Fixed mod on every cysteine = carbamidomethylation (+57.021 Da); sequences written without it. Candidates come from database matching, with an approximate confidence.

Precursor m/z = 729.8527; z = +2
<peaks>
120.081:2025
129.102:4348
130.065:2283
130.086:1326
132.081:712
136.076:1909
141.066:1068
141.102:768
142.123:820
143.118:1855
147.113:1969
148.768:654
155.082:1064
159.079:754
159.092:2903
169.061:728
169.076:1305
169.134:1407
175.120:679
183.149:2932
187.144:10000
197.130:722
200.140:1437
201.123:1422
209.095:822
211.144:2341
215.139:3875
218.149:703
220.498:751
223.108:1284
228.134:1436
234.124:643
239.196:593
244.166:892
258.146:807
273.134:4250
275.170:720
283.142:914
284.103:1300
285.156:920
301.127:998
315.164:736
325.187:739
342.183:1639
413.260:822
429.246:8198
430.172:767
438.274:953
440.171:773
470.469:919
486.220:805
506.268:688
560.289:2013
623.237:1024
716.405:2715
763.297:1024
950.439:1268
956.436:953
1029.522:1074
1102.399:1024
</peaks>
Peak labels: 147.11 (y1 +K), 218.15 (y2 +A), 275.17 (y3 +G), 429.25 (y5 +PG), 560.29 (y6 +M), 1029.52 (y10), 301.13 (b2 +NW), 430.17 (b3 +E), 129.10 (y1-H2O), 130.09 (y1-NH3), 200.14 (y2-H2O), 201.12 (y2-NH3), 258.15 (y3-NH3), 315.16 (y4-NH3), 506.27 (y10-H2O^2+), 284.10 (b2-NH3), 273.13 (a2), 283.14 (internal-PGGA), 342.18 (internal-IMP), 486.22 (internal-EELN), 159.09 (imm W)
Match: NWEELNIMPGGAK
Assignment confidence: near certain
Mods: none
Theoretical neutral mass: 1457.6973 Da
Precursor error: -4.4 ppm
Share of listed intensity explained: 40%
Bond coverage: 7 of 12

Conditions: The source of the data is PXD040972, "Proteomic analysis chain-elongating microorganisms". Sample details: organism: Clostridium kluyveri-dominated enrichment culture; material: cell pellet; medium: mineral medium. The peptides come from proteins digested with trypsin. Fragmentation was carried out by HCD, with Q Exactive as the instrument.